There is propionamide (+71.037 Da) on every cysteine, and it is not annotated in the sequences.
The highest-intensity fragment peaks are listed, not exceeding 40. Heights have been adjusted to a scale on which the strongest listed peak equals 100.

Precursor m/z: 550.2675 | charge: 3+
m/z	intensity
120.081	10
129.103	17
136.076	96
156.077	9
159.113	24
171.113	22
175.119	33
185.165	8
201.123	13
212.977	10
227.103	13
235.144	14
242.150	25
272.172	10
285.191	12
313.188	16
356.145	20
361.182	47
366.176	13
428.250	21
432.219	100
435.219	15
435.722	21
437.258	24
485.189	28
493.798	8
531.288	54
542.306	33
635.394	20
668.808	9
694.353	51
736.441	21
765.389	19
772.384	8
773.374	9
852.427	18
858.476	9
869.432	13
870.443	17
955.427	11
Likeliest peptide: LGAAPEEESAYVAGER (prob. 99%)
Chemical formula: C70H109N19O27
Monoisotopic mass: 1647.7740 Da
Peak labels:
175.119  y1
361.182  y3
432.219  y4
531.288  y5
694.353  y6
765.389  y7
852.427  y8
668.808  y12²⁺
171.113  b2
242.150  b3
313.188  b4
955.427  b10
285.191  a4
227.103  internal PE
356.145  internal PEE
485.189  internal PEEE
136.076  imm Y

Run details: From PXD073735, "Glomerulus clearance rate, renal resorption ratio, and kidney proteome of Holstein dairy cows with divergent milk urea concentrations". Sample source (organism): Bos taurus. Sample details: strain: German Holstein; material: kidney cortex and medulla; medium: total mixed ration, 15% crude protein. The sample was digested using trypsin. The instrument was Q Exactive HF.